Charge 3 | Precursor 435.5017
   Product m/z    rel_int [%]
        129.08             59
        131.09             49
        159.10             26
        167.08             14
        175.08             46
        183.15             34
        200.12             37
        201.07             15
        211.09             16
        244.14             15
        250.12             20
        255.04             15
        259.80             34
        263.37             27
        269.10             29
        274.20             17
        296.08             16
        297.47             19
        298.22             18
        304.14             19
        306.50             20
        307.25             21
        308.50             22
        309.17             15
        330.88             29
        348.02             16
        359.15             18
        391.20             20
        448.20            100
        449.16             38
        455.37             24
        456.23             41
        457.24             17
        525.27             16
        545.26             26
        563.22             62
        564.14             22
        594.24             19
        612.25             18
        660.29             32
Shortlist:
* AKS(+79.97)PT(+79.97)PDGSER (firm, 99%)
Mods: phosphorylation on S3 and phosphorylation on T5 | Molecular formula: C46H79N15O25P2 | Theoretical neutral mass: 1303.4847 Da | Cleavages seen: 7 of 10 | Source protein: YTH domain-containing protein 1 (Ythdc1, E9Q5K9) | Residues: 144-154 | Taxon: Mus musculus
Explained peaks:
448.20: y4
563.22: y5
175.08: y1
449.16: y4 iso1
200.12: b2
660.29: y6
269.10: b3-98
330.88: y6^2+
564.14: y5 iso1
391.20: y3
304.14: y2
274.20: b5-98^2+

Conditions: Material from Mus musculus was analysed. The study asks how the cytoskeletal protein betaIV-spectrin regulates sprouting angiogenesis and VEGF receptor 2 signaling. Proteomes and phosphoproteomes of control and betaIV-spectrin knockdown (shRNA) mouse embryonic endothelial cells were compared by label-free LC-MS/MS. The sample: material: endothelial cells; extract: phosphopeptide enrichment, TiO2. The instrument was Orbitrap Fusion Lumos. Expect fragment mass errors of up to 0.5 m/z.